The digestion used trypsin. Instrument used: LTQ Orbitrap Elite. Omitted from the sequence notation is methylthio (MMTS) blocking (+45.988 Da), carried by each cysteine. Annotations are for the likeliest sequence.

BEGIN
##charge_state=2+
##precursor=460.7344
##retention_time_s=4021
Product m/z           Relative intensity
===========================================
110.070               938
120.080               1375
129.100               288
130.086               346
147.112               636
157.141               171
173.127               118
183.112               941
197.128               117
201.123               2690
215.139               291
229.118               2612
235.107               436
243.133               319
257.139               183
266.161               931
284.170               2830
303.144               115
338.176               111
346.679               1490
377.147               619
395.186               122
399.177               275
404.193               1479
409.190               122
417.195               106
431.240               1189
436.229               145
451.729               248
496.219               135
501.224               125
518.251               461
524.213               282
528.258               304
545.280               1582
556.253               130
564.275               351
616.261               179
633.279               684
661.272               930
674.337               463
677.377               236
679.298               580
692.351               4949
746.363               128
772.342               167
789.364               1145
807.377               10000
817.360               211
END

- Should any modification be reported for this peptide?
  No, nothing to report.

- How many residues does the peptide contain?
  7 amino acid residues.

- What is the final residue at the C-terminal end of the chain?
  Lysine [K].

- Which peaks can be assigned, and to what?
  147.112  y1 +K
284.170  y2 +H
431.240  y3 +F
545.280  y4 +N
692.351  y5 +F
346.679  y5(2+)
807.377  y6 +D
404.193  y6(2+)
229.118  b2 +ID
130.086  y1-NH3
266.161  y2-H2O
528.258  y4-NH3
789.364  y6-H2O
395.186  y6-H2O(2+)
201.123  a2
451.729  precursor-H2O(2+)
377.147  internal-DFN
399.177  internal-NFH
524.213  internal-DFNF
110.070  imm. H
120.080  imm. F

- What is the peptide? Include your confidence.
  IDFNFHK 99%

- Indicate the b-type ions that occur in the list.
  b2.

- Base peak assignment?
  The annotation at m/z 807.377 is y6, which stands for the last 6 residues (DFNFHK), charge 1+.

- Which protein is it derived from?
  Galectin (HPBE_LOCUS10476, A0A3P7ZLW5), residues 60 to 66 (shared; other genes: 1).